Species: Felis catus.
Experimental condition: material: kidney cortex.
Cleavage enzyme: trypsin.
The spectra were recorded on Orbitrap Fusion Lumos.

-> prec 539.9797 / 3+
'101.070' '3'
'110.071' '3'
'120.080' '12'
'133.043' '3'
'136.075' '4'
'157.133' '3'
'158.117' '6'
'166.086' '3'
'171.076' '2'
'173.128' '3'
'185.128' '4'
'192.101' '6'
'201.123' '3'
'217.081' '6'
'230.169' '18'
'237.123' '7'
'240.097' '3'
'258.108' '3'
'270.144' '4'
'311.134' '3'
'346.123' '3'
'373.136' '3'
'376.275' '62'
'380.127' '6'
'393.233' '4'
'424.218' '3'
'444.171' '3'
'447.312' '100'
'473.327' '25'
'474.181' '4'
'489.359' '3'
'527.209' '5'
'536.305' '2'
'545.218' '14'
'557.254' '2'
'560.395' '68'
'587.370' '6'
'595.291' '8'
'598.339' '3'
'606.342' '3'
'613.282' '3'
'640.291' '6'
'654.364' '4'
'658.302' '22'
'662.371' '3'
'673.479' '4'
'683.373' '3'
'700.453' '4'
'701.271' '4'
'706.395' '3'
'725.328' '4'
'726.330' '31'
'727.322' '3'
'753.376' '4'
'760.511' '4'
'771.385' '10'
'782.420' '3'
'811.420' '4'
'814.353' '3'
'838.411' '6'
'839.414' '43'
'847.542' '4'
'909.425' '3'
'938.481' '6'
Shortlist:
- TDEQALLSSILAK[TMT6plex] (confidence 99%)
Modified residues: a TMT 6/10/11-plex tag on K13; Calculated mass: 1616.9188 Da; Mass error: -0.9 ppm; Intensity explained: 59%; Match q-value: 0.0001; Protein match: Ragulator complex protein LAMTOR1 (LAMTOR1, A0ABI8A7S9); Protein positions: 48-60; Protein's organism: Felis catus; Neutral mass: 1616.917 Da
Matched peaks:
'101.070' '3' immonium Q
'110.071' '3' ?
'120.080' '12' ?
'133.043' '3' ?
'136.075' '4' ?
'157.133' '3' AL-CO internal
'158.117' '6' ?
'166.086' '3' ?
'171.076' '2' ?
'173.128' '3' LS-CO internal
'185.128' '4' AL internal
'192.101' '6' ?
'201.123' '3' LS internal
'217.081' '6' b2
'230.169' '18' intact tag
'237.123' '7' ?
'240.097' '3' EQ-H2O internal
'258.108' '3' EQ internal
'270.144' '4' ?
'311.134' '3' ?
'346.123' '3' b3
'373.136' '3' DEQ internal
'376.275' '62' y1
'380.127' '6' ?
'393.233' '4' ?
'424.218' '3' ?
'444.171' '3' DEQA internal
'447.312' '100' y2
'473.327' '25' ?
'474.181' '4' b4
'489.359' '3' ?
'527.209' '5' b5-H2O
'536.305' '2' ?
'545.218' '14' b5
'557.254' '2' ?
'560.395' '68' y3
'587.370' '6' ?
'595.291' '8' ?
'598.339' '3' ?
'606.342' '3' ?
'613.282' '3' ?
'640.291' '6' b6-H2O
'654.364' '4' ?
'658.302' '22' b6
'662.371' '3' ?
'673.479' '4' y4
'683.373' '3' ?
'700.453' '4' ?
'701.271' '4' ?
'706.395' '3' ?
'725.328' '4' ?
'726.330' '31' ?
'727.322' '3' ?
'753.376' '4' b7-H2O
'760.511' '4' y5
'771.385' '10' b7
'782.420' '3' ?
'811.420' '4' ?
'814.353' '3' ?
'838.411' '6' ?
'839.414' '43' ?
'847.542' '4' y6
'909.425' '3' ?
'938.481' '6' ?